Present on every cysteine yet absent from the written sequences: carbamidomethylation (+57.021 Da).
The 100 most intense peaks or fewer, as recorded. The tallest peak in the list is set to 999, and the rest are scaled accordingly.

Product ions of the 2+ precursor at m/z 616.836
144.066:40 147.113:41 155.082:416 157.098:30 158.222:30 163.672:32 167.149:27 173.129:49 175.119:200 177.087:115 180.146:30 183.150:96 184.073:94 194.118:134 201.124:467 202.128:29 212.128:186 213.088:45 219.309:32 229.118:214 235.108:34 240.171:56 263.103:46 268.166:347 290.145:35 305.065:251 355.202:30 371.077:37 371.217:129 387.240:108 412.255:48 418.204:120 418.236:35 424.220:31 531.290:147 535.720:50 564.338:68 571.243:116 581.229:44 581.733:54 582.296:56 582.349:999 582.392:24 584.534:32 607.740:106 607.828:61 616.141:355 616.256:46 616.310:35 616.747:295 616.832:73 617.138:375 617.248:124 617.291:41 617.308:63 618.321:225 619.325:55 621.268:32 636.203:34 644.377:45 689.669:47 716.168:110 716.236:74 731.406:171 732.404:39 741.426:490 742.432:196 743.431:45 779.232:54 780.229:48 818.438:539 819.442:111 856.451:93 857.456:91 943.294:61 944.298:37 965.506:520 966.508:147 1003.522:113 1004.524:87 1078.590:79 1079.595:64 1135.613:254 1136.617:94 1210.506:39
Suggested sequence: PGLFSLSLNER - secure
Modifications: none | Monoisotopic mass: 1231.6561 Da | Explained intensity: 32% | Protein match: Acid ceramidase (Asah1, Q9WV54) | Taxon: Mus musculus | Measured neutral mass: 1231.657 Da
Peaks accounted for:
175.119  y1
418.204  y3
531.290  y4
731.406  y6
818.438  y7
965.506  y8
1078.590  y9
1135.613  y10
155.082  b2
268.166  b3
240.171  a3
607.828  precursor-H2O²⁺
616.832  precursor²⁺
732.404  y6+i
819.442  y7+i
966.508  y8+i
1079.595  y9+i
1136.617  y10+i

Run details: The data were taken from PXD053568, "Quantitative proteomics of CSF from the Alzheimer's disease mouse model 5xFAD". organism=Mus musculus. Conditions of this sample: material: cerebrospinal fluid. Proteolysis was carried out with trypsin. MS/MS on Q Exactive HF, fragmentation by HCD.